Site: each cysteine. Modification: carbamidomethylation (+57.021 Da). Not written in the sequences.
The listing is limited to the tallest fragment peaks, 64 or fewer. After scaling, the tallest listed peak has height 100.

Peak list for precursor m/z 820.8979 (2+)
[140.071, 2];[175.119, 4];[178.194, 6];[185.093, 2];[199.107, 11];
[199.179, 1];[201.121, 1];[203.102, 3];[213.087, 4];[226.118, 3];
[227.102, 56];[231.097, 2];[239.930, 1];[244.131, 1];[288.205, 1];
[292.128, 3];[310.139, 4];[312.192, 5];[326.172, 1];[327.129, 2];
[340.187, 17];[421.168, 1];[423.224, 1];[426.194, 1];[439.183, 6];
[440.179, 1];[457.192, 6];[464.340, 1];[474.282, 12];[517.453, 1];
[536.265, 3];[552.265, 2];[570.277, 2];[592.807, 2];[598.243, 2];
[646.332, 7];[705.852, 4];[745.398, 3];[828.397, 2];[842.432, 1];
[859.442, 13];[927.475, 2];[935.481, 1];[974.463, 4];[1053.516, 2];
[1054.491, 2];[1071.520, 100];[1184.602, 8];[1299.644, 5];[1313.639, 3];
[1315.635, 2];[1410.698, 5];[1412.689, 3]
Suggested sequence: ETPEIPDNVGDWLR - 99%
Formula: C72H109N19O25 | Theoretical neutral mass: 1639.7842 Da | Error: -1.8 ppm | Share of listed intensity explained: 86% | Backbone bonds with an ion: 11 of 13 | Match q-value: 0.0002 | Order not fixed by the main ion series: E1-T2, G10-D11
Marked peaks:
175.119: y1
199.107: int TP
203.102: a2
213.087: b2-18
227.102: int PE
231.097: b2
288.205: y2
310.139: b3-18
326.172: int IPD
327.129: int PDN
340.187: int PEI
439.183: b4-18
457.192: b4
474.282: y3
536.265: y9^2+
552.265: b5-18
570.277: b5
592.807: y10^2+
598.243: int PDNVGD
646.332: y5
705.852: y12^2+
745.398: y6
859.442: y7
974.463: y8
1053.516: y9-18
1054.491: y9-17
1071.520: y9
1184.602: y10
1313.639: y11
1410.698: y12

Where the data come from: Organism(s): Homo sapiens. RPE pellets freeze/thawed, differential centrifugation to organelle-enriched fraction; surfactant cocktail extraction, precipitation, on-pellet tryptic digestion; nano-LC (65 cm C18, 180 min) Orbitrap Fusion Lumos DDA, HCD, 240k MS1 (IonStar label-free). The sample: material: retinal pigment epithelium, organelle-enriched fraction; clinical group: early AMD (Minnesota Grading System stage 2). Proteolysis was carried out with trypsin. Note that the instrument was Orbitrap Fusion Lumos.